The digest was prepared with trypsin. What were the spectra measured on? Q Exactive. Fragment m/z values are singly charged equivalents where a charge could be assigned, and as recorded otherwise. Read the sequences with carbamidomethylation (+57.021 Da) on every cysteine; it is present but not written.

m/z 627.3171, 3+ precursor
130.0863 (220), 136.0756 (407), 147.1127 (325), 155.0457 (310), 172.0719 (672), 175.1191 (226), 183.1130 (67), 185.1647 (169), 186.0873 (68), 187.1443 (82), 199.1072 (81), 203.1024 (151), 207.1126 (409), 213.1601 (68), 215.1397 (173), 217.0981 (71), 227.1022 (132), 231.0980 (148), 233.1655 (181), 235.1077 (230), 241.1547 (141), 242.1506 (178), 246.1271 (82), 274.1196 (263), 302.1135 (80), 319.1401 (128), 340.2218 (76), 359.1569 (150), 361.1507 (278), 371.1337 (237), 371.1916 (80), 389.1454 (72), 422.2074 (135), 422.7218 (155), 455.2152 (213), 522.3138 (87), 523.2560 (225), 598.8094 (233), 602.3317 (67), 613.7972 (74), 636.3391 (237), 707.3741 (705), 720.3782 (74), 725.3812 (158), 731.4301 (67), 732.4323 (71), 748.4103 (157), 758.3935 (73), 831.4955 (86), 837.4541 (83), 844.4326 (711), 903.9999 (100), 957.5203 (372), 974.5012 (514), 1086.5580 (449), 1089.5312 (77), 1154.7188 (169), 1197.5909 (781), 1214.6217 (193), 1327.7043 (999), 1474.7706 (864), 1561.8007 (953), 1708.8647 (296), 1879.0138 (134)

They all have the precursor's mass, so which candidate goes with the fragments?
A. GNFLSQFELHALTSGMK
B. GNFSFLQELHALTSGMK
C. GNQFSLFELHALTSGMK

Candidate B: GNFSFLQELHALTSGMK. How many b and y ions match? 13 for A, 16 for B and 11 for C.

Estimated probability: 99%
Peak annotations:
* 130.0863 = y1-NH3+
* 147.1127 = y1+
* 155.0457 = b2-NH3+
* 172.0719 = b2+
* 187.1443 = int(LT-CO)
* 207.1126 = int(FS-CO)
* 215.1397 = int(LT)
* 217.0981 = int(FS-H2O)
* 235.1077 = int(FS)
* 242.1506 = int(LQ)
* 302.1135 = b3-NH3+
* 319.1401 = b3+
* 371.1916 = int(LQE)
* 389.1454 = b4-NH3+
* 422.2074 = y4+
* 422.7218 = y8++
* 523.2560 = y5+
* 598.8094 = y11-H2O++
* 613.7972 = b11-H2O++
* 636.3391 = y6+
* 707.3741 = y7+
* 844.4326 = y8+
* 957.5203 = y9+
* 1086.5580 = y10+
* 1197.5909 = y11-NH3+
* 1214.6217 = y11+
* 1327.7043 = y12+
* 1474.7706 = y13+
* 1561.8007 = y14+
* 1708.8647 = y15+